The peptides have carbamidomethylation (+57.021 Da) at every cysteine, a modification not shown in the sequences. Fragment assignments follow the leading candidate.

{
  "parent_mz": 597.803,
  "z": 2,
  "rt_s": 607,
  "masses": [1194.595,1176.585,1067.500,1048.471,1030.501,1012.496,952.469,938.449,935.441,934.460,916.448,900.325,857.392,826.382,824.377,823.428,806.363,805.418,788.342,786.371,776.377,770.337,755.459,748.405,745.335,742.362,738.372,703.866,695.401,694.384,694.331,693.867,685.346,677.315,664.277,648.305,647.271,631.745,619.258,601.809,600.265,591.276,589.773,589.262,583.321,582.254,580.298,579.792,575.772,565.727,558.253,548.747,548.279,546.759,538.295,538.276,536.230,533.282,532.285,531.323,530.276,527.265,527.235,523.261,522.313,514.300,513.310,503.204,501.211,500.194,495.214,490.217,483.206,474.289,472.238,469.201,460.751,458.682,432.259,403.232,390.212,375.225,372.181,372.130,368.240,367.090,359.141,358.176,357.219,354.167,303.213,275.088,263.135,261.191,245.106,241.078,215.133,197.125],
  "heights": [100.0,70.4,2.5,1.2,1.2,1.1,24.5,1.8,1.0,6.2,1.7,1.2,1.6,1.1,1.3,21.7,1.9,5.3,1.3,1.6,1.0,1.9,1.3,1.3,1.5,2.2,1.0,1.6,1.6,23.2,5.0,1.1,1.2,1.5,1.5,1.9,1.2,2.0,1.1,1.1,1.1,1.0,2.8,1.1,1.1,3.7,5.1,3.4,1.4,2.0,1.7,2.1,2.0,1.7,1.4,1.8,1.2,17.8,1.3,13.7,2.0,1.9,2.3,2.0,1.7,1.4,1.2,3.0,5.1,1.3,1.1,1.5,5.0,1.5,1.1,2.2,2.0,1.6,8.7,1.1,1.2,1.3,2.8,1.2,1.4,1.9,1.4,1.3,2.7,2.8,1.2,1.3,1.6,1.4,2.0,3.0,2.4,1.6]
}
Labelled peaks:
303.213 y2 +RK
432.259 y3 +E
531.323 y4 +V
694.384 y5 +Y
823.428 y6 +E
952.469 y7 +E
533.282 y8++ +L
372.181 b3 +ELE
501.211 b4 +E
664.277 b5 +Y
1048.471 b8 +VER
513.310 y4-H2O
514.300 y4-NH3
805.418 y6-H2O
934.460 y7-H2O
935.441 y7-NH3
354.167 b3-H2O
483.206 b4-H2O
745.335 b6-H2O
1030.501 b8-H2O
215.133 a2
1194.595 prec
548.279 internal-YVER
Best candidate: ELEEYVERK [99%]
Elemental formula: C52H83N13O19
Monoisotopic mass: 1193.5928 Da
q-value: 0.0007
Source protein: Casein kinase II subunit beta (CKB1, P43639)
Residues: 220-228
Organism: Saccharomyces cerevisiae
Neutral mass: 1193.591 Da
Residues the ladder does not order: none

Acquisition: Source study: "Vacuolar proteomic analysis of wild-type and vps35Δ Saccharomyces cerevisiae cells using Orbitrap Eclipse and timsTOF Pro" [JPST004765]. Source species: Saccharomyces cerevisiae. The sample: strain: BY4741; material: isolated vacuoles; genotype: vps35 deletion; time: stationary phase. The sample was digested using trypsin.